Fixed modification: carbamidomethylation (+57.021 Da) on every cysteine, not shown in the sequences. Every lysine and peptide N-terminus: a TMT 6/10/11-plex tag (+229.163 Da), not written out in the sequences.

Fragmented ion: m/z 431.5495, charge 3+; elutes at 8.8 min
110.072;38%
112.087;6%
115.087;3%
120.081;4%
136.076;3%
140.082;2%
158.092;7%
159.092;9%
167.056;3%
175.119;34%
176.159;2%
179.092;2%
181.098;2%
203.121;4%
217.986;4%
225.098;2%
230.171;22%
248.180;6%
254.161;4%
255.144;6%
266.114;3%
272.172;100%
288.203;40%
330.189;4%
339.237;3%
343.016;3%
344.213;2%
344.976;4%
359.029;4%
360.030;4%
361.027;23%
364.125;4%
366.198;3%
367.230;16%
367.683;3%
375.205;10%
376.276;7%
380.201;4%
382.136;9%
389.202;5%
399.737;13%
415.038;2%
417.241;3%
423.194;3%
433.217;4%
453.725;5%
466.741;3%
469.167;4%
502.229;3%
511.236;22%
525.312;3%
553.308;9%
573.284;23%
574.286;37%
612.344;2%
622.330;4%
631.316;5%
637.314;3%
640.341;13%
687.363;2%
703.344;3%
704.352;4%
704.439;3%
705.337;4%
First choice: HWSHEDPR
Confidence in the match: confident
Molecular formula: C54[13C]4H82N17[15N]O16 | Calculated monoisotopic mass: 1291.6261 Da | Explained intensity: 56% | Backbone bonds with an ion: 7 of 7 | Precursor neutral mass: 1291.627 Da | Order not shown by the fragments: none
Annotation:
y2: 272.172
imm H: 110.072
y1: 175.119
b6++: 511.236
whole tag: 230.171
b1: 367.230
b3: 640.341
HED internal: 382.136
b2: 553.308
imm W: 159.092
y1-NH3: 158.092
imm R-NH3: 112.087
y2-NH3: 255.144
b4++: 389.202
b5++: 453.725
HED-H2O internal: 364.125
b3-H2O: 622.330
b4-H2O++: 380.201
y2-H2O: 254.161
SHED internal: 469.167
b6-H2O++: 502.229
a1: 339.237
a2: 525.312
SH internal: 225.098
a3: 612.344

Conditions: Species: Rattus norvegicus. The sample: material: adenohypophysis; multiplexed conditions: negative control and GnRH (gonadorelin) treated. Protease used: trypsin. Instrument: Q Exactive HF, HCD.